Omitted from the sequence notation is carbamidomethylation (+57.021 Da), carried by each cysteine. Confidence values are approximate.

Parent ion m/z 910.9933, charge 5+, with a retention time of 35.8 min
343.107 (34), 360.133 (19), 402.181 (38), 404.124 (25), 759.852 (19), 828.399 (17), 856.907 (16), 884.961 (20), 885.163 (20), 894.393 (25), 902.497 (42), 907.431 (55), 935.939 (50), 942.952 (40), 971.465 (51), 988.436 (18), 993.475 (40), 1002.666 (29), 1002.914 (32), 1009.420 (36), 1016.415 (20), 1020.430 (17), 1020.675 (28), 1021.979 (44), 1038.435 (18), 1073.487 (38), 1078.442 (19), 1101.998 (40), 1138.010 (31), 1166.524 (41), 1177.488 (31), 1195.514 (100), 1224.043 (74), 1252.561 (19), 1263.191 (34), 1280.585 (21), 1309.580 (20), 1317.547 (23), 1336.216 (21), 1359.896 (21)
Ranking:
1. IQCAAGYEQSEHNVCQDIDECTAGTHNCRADQVCINLRG at M+1 | fairly confident
Chemical formula: C180H285N61O68S5 | Calculated monoisotopic mass: 4548.9322 Da | Cleavages seen: 13 of 38 | From protein: EGF-containing fibulin-like extracellular matrix protein 1 (EFEMP1, Q12805) | Protein positions: 157-195 | Protein's organism: Homo sapiens | Observed mass: 4549.930 Da (M+1 peak) | Stretches of unproven order: I1-C3, G6-V14, C15-D17, H26-G39
Labelled peaks: y14++ 856.907 | y15++ 907.431 | y16++ 935.939 | y17++ 971.465 | y18++ 1021.979 | y19++ 1101.998 | y20++ 1166.524 | y21++ 1224.043 | y22++ 1280.585 | y25+++ 988.436 | y34+++ 1336.216 | y35+++ 1359.896 | b3 402.181 | internal QCA 360.133 | internal CQD 404.124

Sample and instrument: Sample organism: Homo sapiens. Sample details: strain: primary adipose-derived stem cells; medium: StemPro E8 serum- and albumin-free medium; time: 24 h preconditioning; method: nanoUPLC C18 reversed phase, Q Exactive Plus, positive mode, label-free. Method used for fragmentation: HCD.